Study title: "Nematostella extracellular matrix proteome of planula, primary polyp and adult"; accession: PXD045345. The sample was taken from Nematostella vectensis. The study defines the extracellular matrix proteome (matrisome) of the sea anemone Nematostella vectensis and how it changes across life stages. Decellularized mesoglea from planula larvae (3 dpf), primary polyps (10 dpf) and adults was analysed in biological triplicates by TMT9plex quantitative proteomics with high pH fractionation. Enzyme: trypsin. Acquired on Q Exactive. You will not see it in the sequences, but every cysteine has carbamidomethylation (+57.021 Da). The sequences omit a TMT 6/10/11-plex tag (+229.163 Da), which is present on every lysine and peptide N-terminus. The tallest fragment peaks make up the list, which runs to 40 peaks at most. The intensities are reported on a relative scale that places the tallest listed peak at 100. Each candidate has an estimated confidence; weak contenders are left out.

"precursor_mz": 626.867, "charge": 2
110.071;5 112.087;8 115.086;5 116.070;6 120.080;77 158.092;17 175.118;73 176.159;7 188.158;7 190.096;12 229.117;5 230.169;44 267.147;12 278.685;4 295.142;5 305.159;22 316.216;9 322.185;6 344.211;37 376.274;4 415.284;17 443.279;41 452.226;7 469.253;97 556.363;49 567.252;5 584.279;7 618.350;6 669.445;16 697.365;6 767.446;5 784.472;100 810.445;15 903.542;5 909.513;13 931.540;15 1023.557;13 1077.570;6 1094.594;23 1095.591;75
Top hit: NVLIDFFR
Match confidence: 0.99
PTMs: only the fixed ones | Formula: C57[13C]4H94N13[15N]O14 | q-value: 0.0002 | Organism: Nematostella vectensis | Observed mass: 1251.719 Da | Residues whose order the peaks leave open: none
Peaks accounted for:
imm R-NH3	112.087
imm F	120.080
y(1)-NH3	158.092
y(1)	175.118
int. ID	229.117
cleaved tag	230.169
int. FF-CO	267.147
int. FF	295.142
y(2)-NH3	305.159
a(1)	316.216
y(2)	322.185
b(1)	344.211
a(2)	415.284
b(2)	443.279
y(3)-NH3	452.226
y(3)	469.253
b(3)	556.363
y(4)-NH3	567.252
y(4)	584.279
precursor-NH3++	618.350
b(4)	669.445
y(5)	697.365
b(5)-NH3	767.446
b(5)	784.472
y(6)	810.445
a(6)	903.542
y(7)	909.513
b(6)	931.540